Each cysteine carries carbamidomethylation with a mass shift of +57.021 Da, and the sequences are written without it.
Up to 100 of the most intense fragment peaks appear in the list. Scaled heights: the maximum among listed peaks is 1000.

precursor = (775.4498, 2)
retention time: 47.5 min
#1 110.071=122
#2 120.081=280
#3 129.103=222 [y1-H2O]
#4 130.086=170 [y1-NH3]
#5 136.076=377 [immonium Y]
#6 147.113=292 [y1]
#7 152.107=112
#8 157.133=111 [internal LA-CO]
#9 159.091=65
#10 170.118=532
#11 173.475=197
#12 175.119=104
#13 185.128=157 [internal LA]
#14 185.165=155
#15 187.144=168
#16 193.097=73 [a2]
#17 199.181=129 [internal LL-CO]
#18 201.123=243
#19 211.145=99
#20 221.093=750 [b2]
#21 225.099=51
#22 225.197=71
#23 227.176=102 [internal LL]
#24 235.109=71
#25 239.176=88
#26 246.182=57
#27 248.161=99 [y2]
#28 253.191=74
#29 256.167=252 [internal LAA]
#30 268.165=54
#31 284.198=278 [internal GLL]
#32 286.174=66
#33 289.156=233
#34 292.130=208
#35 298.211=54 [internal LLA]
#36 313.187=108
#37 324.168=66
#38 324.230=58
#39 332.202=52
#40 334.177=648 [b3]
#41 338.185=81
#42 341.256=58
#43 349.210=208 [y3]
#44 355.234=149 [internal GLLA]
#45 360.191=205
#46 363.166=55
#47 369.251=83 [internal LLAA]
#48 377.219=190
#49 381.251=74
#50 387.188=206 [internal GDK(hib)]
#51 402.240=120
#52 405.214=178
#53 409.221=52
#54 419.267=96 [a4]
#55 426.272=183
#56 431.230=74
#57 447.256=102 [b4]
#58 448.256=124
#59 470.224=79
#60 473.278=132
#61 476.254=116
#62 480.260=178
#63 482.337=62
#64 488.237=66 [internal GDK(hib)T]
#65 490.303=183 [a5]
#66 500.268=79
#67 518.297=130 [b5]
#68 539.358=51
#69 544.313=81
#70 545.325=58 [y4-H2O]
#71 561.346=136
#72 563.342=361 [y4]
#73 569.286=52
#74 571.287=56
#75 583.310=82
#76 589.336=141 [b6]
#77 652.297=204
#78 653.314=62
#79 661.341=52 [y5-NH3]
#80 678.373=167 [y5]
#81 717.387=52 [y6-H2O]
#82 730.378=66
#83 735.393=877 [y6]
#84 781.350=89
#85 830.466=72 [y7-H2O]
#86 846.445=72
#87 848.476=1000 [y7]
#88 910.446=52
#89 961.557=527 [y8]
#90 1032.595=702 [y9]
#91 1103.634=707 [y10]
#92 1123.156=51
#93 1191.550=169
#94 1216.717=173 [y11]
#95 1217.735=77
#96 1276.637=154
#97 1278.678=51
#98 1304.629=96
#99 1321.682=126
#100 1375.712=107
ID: YGLLAAILGDK(hib)TTK
Est. probability: 90%
Modifications: hydroxyisobutyrylation on K11
Elemental formula: C71H120N16O22
Backbone bonds with an ion: 12 of 13
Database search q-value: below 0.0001
Protein match: NADH dehydrogenase [ubiquinone] 1 alpha subcomplex subunit 10, mitochondrial (Ndufa10, Q99LC3)
Protein positions: 38-51
Order not shown by the fragments: Y1-G2

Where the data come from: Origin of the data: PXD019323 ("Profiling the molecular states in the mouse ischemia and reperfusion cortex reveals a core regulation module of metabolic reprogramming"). Taxonomy: Mus musculus. The digesting enzyme was trypsin. Measured on Q Exactive Plus (HCD).